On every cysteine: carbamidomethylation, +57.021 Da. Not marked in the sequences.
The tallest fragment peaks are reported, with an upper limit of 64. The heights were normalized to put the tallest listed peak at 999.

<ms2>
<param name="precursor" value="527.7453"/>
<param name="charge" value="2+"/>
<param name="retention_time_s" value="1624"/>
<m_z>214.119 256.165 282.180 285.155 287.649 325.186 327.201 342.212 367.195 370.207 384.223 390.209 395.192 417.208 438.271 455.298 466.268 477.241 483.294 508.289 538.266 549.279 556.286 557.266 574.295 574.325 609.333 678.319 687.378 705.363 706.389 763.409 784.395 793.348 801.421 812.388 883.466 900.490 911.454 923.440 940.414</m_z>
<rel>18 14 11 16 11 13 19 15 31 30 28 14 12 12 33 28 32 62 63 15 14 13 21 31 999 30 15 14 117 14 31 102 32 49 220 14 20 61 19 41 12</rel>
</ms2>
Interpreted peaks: y4+ (508.289) | y5+ (609.333) | y6+ (706.389) | y7+ (763.409) | y8+ (923.440) | b7+ (793.348)
ID: MCGPTFVSR
Chance of being right: 0.90
Modified residues: only the fixed ones | Chemical formula: C44H71N13O13S2 | Calculated mass: 1053.4736 Da | Mass error: +2.3 ppm | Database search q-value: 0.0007 | Organism: Caulobacter vibrioides | Order not shown by the fragments: F6-V7, S8-R9

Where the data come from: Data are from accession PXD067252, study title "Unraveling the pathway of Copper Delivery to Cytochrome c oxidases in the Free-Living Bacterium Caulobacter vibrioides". The sample originates from Caulobacter vibrioides NA1000. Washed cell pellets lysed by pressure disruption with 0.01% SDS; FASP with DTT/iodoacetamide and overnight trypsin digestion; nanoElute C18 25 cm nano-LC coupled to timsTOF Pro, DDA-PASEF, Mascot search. The sample: strain: NA1000; material: whole cells. Proteolysis was carried out with trypsin. The peptides were measured on timsTOF Pro.